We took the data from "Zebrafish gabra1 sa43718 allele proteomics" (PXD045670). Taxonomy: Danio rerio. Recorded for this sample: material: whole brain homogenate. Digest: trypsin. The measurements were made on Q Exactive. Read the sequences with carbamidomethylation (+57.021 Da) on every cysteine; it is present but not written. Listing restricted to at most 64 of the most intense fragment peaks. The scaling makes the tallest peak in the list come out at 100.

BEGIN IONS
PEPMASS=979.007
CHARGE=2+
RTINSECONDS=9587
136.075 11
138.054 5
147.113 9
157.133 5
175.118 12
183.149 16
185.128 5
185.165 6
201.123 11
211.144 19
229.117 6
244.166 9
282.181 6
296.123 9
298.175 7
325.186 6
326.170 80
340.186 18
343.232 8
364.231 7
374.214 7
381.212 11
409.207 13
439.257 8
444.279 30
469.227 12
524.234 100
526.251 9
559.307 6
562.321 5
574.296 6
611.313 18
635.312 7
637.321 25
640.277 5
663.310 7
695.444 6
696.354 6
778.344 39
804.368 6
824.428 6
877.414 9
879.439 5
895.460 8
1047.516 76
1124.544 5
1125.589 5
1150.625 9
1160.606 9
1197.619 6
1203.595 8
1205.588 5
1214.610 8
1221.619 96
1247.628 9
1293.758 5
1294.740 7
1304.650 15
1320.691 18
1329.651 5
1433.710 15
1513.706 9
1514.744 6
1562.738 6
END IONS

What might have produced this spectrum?
(-17.03)-QSPIDIVPTQAQHDPSLK (confidence 99%)

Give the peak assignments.
147.11  y1
444.28  y4
559.31  y5
824.43  y7
895.46  y8
1221.62  y11
611.31  y11 2+
1320.69  y12
296.12  b3
409.21  b4
524.23  b5
637.32  b6
381.21  a4
298.18  int. SPI
326.17  int. PID
439.26  int. PIDI
Probable co-eluting peptide: IAPLEEGSLPYNVAEAQR, charge 2, m/z 979.01; its peaks: y1 175.12, b2 185.13, b3 282.18, y3 374.21, y5 574.30, y9 1047.52, y10 1160.61, y11 1247.63, y12 1304.65, y14 1562.74